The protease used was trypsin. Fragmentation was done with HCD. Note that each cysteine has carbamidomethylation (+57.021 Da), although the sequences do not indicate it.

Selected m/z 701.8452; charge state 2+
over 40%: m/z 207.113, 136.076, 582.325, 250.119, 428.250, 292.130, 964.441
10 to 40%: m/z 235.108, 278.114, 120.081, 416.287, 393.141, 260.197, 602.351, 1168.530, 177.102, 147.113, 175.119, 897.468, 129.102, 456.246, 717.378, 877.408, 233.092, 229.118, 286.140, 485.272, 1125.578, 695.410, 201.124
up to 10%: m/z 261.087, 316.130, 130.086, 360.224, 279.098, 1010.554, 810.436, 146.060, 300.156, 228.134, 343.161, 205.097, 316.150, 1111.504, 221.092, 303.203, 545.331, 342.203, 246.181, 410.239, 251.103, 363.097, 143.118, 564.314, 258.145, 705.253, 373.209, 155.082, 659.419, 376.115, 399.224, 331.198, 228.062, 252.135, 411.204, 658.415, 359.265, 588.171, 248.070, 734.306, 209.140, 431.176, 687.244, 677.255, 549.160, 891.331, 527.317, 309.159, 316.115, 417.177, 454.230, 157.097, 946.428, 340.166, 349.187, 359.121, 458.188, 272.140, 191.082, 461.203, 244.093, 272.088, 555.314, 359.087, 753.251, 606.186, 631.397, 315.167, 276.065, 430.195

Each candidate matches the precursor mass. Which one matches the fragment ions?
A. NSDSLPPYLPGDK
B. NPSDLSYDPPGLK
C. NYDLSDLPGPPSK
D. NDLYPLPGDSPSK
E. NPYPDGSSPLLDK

C fits best.

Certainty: almost certain, 99%
Peak annotations: y1-H2O 129.102, y1-NH3 130.086, Imm-Y 136.076, y1 147.113, a2 250.119, internal PGP 252.135, b2-NH3 261.087, b2 278.114, internal DLS 316.150, y3 331.198, internal PGPP 349.187, b3-NH3 376.115, b3 393.141, y4-H2O 410.239, y4 428.250, internal DLSD 431.176, y5 485.272, y6-H2O 564.314, y6 582.325, y7 695.410, y8 810.436, y9 897.468, y10 1010.554, y11 1125.578